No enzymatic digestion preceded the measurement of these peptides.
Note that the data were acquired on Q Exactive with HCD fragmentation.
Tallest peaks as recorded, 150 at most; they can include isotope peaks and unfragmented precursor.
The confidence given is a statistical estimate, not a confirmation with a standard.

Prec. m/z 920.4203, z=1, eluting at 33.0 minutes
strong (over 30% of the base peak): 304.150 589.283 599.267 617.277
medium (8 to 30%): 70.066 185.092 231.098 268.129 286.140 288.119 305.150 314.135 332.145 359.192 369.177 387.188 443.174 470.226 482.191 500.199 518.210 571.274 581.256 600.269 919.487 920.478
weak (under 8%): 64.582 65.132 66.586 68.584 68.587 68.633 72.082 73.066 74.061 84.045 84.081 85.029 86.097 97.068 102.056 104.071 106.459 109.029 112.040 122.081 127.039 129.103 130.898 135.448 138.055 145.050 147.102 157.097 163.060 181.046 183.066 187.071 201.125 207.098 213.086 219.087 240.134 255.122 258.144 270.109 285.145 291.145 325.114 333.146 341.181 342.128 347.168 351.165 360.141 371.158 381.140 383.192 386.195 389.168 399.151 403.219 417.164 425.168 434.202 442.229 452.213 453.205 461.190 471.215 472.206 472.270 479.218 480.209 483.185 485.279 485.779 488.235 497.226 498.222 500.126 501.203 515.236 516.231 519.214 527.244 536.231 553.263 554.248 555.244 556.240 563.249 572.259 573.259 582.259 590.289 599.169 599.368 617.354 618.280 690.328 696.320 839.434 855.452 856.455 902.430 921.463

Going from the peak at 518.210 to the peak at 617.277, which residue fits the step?
The spacing comes out at 99.067. That corresponds to valine (V), residue mass 99.068.

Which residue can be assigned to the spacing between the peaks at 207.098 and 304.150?
That is a gap of 97.052, so it matches proline (P) (residue mass 97.053).

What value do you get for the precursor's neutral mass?
The m/z less the proton mass (1.00728), all multiplied by 1, is 919.413 Da.

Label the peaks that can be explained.
70.07 imm P
72.08 imm V
74.06 a1
84.05 imm E-H2O
102.06 imm E
129.10 internal-GV-CO
157.10 internal-GV
185.09 internal-PS
187.07 internal-EG
207.10 y2
231.10 b2
270.11 internal-TEG-H2O
286.14 y3-H2O
288.12 internal-TEG
304.15 y3
332.15 b3
333.15 b3 13C
341.18 internal-GVPS
342.13 internal-ETE-H2O
360.14 internal-ETE
383.19 internal-EGVP
387.19 internal-TEGV
403.22 y4
417.16 internal-ETEG
442.23 y5-H2O
443.17 b4-H2O
461.19 b4
500.20 b5-H2O
501.20 b5-H2O 13C
518.21 b5
519.21 b5 13C
571.27 y6-H2O
589.28 y6
590.29 y6 13C
599.27 b6-H2O
600.27 b6-H2O 13C
617.28 b6
618.28 b6 13C
690.33 y7
696.32 b7-H2O

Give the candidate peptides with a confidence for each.
TETEGVPST - 0.99